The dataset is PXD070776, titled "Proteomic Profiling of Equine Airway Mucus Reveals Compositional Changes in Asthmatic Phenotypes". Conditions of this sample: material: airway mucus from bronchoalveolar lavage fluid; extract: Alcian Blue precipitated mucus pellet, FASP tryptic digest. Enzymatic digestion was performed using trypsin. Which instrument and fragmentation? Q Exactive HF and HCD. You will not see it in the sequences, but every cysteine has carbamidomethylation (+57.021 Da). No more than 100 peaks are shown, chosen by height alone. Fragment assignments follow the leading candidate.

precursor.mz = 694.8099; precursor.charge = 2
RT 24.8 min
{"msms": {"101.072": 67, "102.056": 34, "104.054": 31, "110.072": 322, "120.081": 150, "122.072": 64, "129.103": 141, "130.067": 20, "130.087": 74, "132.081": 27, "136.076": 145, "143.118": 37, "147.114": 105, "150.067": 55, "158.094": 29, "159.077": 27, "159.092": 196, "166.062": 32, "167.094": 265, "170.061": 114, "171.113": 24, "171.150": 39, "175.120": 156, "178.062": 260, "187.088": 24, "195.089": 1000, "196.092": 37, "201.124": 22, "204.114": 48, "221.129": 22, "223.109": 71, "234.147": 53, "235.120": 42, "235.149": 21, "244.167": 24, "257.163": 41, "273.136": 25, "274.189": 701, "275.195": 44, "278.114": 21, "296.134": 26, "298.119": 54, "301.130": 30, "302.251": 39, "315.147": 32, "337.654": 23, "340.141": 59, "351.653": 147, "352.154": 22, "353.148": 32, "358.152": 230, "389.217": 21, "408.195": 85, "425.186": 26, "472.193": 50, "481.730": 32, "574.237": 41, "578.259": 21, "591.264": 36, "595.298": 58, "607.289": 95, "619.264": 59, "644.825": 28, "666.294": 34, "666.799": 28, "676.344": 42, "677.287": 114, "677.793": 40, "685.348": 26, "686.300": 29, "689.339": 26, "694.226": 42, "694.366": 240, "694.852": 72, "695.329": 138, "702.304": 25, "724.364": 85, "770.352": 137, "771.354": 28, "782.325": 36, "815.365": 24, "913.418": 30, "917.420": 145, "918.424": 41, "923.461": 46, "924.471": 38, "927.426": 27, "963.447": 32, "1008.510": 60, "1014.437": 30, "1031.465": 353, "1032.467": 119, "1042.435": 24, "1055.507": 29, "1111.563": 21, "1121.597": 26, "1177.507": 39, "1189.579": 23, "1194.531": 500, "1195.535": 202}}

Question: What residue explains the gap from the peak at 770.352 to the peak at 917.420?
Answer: Here the gap is 147.068, a match for phenylalanine (F) with its residue mass of 147.068.

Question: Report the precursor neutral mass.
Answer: 1387.605 Da. Working: subtract the proton mass 1.00728 from the m/z, then multiply by 2.

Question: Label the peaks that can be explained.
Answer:
175.12 y1 +R
274.19 y2 +V
389.22 y3 +D
607.29 y5 +SM
770.35 y6 +Y
917.42 y7 +F
1031.47 y8 +N
1194.53 y9 +Y
666.29 y10^2 +H
195.09 b2 +GH
358.15 b3 +Y
472.19 b4 +N
619.26 b5 +F
782.33 b6 +Y
158.09 y1-17
257.16 y2-17
1014.44 y8-17
1177.51 y9-17
340.14 b3-18
301.13 b5-18^2
167.09 a2
686.30 prec-17^2
278.11 YN internal
425.19 YNF internal
104.05 imm M
110.07 imm H
120.08 imm F
136.08 imm Y
196.09 b2 isotope
275.20 y2 isotope
666.80 y10^2 isotope
771.35 y6 isotope
918.42 y7 isotope
1032.47 y8 isotope
1195.54 y9 isotope

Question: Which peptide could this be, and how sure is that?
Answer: GHYNFYSMDVR (confident, 99%)